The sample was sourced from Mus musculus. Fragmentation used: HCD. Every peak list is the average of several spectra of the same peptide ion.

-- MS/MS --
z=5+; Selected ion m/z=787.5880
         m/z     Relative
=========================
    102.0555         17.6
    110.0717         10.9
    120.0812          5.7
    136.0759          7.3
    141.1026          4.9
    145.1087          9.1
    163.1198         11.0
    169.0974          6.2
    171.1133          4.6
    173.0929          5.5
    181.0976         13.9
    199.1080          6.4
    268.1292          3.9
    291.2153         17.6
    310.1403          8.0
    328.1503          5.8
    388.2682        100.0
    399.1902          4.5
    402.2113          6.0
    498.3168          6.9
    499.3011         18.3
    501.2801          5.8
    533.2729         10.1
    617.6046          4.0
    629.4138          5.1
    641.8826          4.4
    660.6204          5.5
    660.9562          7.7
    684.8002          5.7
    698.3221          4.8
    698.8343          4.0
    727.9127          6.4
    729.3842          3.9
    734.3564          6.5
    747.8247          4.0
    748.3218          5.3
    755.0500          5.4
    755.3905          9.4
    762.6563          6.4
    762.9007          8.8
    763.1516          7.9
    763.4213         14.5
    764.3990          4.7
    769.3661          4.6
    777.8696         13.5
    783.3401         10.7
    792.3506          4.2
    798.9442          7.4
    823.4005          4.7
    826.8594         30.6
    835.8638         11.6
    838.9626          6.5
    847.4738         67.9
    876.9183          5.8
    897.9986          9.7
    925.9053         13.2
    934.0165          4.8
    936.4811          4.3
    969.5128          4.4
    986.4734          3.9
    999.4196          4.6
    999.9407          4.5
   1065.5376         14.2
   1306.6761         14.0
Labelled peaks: y1 +K[iTRAQ4plex] at 291.22, y2 +P at 388.27, y4 +IQ at 629.41, y10(2+) at 641.88, y12(2+) +GD at 727.91, y13(2+) +A at 763.42, y14(2+) +A at 798.94, y15(2+) +P at 847.47, y16(2+) +T at 898.00, b5 at 698.32, b10(2+) at 684.80, b13(2+) +GSA at 792.35, b14(2+) +S at 835.86, b17(2+) +PTE at 999.42, y3-H2O at 498.32, y3-NH3 at 499.30, y15-NH3(2+) at 838.96, b3-H3PO4 at 402.21, b4-H3PO4 at 501.28, b6-H3PO4 at 729.38, b12-H2O(2+) at 747.82, b12-NH3(2+) at 748.32, b13-H2O(2+) at 783.34, b14-H2O(2+) at 826.86, b16-H2O(2+) at 925.91, int(PA-CO) at 141.10, int(PA) at 169.10, int(PT-CO) at 171.11, int(AT) at 173.09, int(PT-H2O) at 181.10, int(PT) at 199.11, int(PTE-H2O) at 310.14, int(PTE) at 328.15, int(PTEA) at 399.19, E immonium at 102.06, H immonium at 110.07, F immonium at 120.08, cleaved tag at 145.11
What it could be:
1) [iTRAQ4plex]-TS[Phospho]SVVEEHFQGSASPTEAATPAAGDRSPALEIQPK[iTRAQ4plex], tentative
2) [iTRAQ4plex]-TSS[Phospho]VVEEHFQGSASPTEAATPAAGDRSPALEIQPK[iTRAQ4plex], tentative
3) [iTRAQ4plex]-T[Phospho]SSVVEEHFQGSASPTEAATPAAGDRSPALEIQPK[iTRAQ4plex], speculative
Positional isomers that this scan does not fully resolve.
Organism: Mus musculus